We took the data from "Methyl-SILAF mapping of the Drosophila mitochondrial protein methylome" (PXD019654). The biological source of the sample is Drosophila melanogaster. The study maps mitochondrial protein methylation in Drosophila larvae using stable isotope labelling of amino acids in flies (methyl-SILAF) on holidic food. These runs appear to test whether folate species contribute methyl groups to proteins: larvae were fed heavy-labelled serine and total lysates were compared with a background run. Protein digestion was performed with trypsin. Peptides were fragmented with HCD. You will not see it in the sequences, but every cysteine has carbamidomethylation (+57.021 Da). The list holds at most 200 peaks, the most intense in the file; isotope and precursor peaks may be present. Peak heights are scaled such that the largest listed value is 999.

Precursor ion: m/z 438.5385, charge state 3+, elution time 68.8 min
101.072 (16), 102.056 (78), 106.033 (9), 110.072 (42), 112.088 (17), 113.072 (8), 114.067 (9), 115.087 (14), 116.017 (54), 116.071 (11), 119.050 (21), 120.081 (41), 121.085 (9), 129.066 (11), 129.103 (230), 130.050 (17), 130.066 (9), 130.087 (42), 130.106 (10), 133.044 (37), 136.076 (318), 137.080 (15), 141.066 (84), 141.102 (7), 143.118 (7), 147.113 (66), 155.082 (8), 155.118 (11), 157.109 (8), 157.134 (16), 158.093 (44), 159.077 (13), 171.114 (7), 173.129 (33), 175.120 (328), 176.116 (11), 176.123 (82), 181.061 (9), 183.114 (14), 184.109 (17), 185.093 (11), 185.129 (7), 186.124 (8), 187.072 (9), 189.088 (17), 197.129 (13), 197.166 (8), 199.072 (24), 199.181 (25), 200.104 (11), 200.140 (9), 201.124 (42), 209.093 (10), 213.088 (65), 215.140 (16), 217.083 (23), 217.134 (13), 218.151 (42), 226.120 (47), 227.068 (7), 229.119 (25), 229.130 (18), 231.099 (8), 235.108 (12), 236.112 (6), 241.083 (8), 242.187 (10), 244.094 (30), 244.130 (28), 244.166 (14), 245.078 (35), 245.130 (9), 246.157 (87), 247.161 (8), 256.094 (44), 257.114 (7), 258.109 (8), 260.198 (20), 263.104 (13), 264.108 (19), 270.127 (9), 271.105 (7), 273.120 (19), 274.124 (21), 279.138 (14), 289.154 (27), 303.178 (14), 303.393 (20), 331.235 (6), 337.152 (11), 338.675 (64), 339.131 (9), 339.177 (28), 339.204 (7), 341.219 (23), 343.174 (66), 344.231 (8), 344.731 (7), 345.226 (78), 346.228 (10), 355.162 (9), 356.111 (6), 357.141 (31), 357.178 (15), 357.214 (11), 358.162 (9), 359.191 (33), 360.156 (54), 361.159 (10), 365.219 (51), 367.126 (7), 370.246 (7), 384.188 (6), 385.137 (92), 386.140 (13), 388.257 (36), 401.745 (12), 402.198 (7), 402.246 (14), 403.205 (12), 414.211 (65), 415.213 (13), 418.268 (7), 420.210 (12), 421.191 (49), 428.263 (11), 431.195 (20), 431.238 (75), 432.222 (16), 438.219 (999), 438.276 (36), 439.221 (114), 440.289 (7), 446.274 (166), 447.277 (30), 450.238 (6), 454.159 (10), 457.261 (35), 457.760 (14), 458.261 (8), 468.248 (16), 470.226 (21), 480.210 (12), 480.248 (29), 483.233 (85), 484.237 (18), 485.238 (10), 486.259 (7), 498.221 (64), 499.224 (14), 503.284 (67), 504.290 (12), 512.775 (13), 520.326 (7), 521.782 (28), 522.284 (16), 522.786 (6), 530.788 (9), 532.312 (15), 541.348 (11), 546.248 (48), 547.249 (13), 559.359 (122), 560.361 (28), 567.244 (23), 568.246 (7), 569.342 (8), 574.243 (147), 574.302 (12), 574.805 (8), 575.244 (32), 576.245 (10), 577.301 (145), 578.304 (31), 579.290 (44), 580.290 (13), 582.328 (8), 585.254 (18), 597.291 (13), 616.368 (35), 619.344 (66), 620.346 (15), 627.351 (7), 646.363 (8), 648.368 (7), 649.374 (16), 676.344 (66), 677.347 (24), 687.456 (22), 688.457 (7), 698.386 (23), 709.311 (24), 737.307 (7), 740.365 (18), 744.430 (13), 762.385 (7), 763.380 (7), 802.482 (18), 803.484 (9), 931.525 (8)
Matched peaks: y1 at 147.11, y2 at 218.15, y3 at 365.22, y3++ at 183.11, y4 at 480.25, y5 at 577.30, y5++ at 289.15, y6 at 740.37, b3 at 343.17, b4 at 414.21, b5 at 574.24, b6 at 737.31, y1-H2O at 129.10, y1-NH3 at 130.09, y2-H2O at 200.14, y2-NH3 at 201.12, a5 at 546.25, a6 at 709.31, int ADA at 258.11, int PDF at 360.16, int PDFA at 431.20, immonium R-NH3 at 112.09, immonium F at 120.08, immonium C(cam) at 133.04, immonium Y at 136.08, immonium F isotope at 121.09, immonium Y isotope at 137.08, int PDF isotope at 361.16, b4 isotope at 415.21, a5 isotope at 547.25, b5 isotope at 575.24, b5 2nd isotope at 576.25, y5 isotope at 578.30
Candidate peptides:
1. RADACYPDFAK (prob. 99%)
Modifications: only the fixed ones | Mass error: +5.1 ppm | From protein: propanoyl-CoA C-acyltransferase (Dmel\CG17597, Q9VJ44) | Position in protein: 22-32 | Species: Drosophila melanogaster | Precursor neutral mass: 1312.594 Da